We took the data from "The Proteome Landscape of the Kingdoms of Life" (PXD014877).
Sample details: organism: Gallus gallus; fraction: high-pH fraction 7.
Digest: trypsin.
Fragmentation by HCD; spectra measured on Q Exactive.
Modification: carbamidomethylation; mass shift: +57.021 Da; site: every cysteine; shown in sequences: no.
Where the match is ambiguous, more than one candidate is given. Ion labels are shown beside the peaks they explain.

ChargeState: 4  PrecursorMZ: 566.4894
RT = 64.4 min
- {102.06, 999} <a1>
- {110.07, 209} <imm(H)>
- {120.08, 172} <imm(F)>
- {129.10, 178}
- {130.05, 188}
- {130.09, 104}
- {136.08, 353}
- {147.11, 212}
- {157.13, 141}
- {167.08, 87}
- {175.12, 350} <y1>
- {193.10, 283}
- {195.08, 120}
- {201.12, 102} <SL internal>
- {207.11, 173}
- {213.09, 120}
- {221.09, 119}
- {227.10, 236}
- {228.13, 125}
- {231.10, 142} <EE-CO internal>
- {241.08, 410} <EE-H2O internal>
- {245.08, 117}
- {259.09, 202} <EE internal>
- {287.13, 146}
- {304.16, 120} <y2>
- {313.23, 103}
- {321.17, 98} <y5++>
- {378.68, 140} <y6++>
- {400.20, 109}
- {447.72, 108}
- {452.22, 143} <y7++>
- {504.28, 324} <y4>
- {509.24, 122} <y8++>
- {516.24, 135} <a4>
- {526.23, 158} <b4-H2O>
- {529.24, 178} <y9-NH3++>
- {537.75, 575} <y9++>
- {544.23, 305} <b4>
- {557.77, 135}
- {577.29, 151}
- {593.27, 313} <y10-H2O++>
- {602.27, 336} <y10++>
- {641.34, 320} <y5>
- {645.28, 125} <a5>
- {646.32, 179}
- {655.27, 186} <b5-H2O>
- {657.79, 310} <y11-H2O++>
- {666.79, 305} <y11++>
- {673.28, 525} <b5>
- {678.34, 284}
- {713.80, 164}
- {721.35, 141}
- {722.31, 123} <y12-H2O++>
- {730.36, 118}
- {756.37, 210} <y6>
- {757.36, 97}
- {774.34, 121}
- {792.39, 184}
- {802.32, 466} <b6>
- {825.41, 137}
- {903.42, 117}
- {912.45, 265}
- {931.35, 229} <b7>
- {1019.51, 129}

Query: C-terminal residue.
Arginine (R)

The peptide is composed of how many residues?
18 residues long.

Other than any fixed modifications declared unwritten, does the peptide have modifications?
Yes, the peptide carries deamidation on N13.

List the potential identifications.
EREEEEEEEGNFN[+0.9840]HSLER 99%

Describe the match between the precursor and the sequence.
The computed m/z is 566.4900; the error is therefore -1.1 ppm.